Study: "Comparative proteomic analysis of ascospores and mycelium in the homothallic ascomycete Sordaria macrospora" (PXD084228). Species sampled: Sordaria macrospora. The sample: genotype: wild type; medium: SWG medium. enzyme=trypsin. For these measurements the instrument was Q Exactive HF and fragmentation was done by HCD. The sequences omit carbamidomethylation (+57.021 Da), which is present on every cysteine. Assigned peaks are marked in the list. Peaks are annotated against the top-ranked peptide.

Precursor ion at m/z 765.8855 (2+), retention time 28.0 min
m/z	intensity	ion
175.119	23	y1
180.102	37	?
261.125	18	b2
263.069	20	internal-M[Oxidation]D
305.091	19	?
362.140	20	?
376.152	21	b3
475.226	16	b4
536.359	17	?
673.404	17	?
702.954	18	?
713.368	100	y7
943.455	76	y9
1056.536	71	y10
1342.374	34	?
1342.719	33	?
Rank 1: IM[Oxidation]DVLTEPGQQAGR
Est. probability: 90%
Precursor mass error: +3.7 ppm
Backbone bonds with an ion: 6 of 13
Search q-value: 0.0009
Species: Sordaria macrospora